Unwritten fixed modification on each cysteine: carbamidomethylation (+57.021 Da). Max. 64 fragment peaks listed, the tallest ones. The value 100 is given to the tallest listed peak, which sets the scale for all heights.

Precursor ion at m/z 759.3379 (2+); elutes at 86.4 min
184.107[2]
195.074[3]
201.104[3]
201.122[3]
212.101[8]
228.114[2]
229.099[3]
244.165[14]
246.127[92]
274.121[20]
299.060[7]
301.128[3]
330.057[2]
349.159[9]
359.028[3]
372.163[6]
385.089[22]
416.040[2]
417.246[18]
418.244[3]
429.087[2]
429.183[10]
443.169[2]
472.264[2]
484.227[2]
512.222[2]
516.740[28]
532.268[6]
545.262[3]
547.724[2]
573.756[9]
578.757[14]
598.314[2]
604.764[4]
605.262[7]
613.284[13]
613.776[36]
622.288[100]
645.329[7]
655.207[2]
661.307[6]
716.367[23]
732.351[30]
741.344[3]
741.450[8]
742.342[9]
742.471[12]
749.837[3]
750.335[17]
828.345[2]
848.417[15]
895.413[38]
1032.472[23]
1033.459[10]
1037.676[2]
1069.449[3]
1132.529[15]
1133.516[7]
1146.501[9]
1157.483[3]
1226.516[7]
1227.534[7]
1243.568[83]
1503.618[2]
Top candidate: CIPNHYAEDLER via the M+1 peak - 90%
Elemental formula: C64H97N19O22S | Share of listed intensity explained: 57% | Bonds covered: 8 of 11 | Protein: Hypoxanthine-guanine phosphoribosyltransferase (HPRT1, P00492) | Organism: Homo sapiens | Measured neutral mass: 1516.661 Da (M+1 peak) | Order not fixed by the main ion series: C1-I2, L10-R12
Assigned peaks: 184.107 is int. PN-CO, 212.101 is int. PN, 246.127 is a(2), 274.121 is b(2), 301.128 is int. HY, 349.159 is int. PNH, 372.163 is int. HYA, 417.246 is y(3), 512.222 is int. PNHY, 516.740 is y(8) 2+, 532.268 is y(4), 573.756 is y(9) 2+, 613.284 is y(10)-H2O 2+, 613.776 is y(10)-NH3 2+, 661.307 is y(5), 732.351 is y(6), 749.837 is parent-H2O 2+, 750.335 is parent-NH3 2+, 895.413 is y(7), 1032.472 is y(8), 1146.501 is y(9), 1243.568 is y(10)

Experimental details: Biological source: Homo sapiens. Human cell lysate tryptic digest; online SCX (homemade column, salt steps 5–500 mM plus flow-through) to trap to 50 cm EASY-Spray C18 RP UHPLC, or 1D RP gradients 45–600 min; Q Exactive DDA. Conditions of this sample: material: cell lysate tryptic digest; method: 1D RP UHPLC-MS/MS, 600 min gradient. Fragment ions were generated by HCD.